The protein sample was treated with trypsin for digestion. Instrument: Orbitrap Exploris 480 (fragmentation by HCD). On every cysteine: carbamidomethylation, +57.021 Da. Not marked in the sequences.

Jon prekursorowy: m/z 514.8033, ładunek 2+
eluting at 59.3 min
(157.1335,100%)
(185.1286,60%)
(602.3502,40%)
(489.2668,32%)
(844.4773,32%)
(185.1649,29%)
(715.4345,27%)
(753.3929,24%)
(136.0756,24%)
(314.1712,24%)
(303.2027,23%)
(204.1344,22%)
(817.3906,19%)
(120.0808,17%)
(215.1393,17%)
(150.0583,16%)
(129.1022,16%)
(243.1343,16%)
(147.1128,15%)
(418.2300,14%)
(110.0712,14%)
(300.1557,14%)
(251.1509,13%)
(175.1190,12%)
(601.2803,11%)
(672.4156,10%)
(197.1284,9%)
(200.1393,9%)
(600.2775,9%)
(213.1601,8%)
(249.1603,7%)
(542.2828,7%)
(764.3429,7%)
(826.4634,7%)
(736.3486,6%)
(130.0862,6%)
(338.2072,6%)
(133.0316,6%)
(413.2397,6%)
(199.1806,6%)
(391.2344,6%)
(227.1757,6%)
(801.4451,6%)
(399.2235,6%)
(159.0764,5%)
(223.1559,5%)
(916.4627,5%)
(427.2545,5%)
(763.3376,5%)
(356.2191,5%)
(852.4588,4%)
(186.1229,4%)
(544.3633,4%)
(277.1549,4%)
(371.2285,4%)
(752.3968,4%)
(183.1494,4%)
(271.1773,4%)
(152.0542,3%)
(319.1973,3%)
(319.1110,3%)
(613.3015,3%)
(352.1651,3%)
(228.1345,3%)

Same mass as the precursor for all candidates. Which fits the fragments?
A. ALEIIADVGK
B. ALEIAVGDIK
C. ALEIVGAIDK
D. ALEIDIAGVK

Chosen: A (ALEIIADVGK).

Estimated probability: 99%
Identified fragments: 147.1128 = y1; 204.1344 = y2; 303.2027 = y3; 418.2300 = y4; 489.2668 = y5; 602.3502 = y6; 715.4345 = y7; 844.4773 = y8; 185.1286 = b2; 314.1712 = b3; 427.2545 = b4; 129.1022 = y1-H2O; 130.0862 = y1-NH3; 186.1229 = y2-H2O; 826.4634 = y8-H2O; 157.1335 = a2; 199.1806 = internal II-CO; 215.1393 = internal LE-CO; 227.1757 = internal II; 243.1343 = internal LE; 300.1557 = internal IAD; 338.2072 = internal LEI-H2O; 356.2191 = internal LEI; 399.2235 = internal IADV; 413.2397 = internal IIAD
Likely co-fragmented peptide: IVGFFM[+15.9949]ATK/2 at m/z 515.28, with 213.1601 = b2; 319.1973 = y3; 613.3015 = y5; 817.3906 = y7; 916.4627 = y8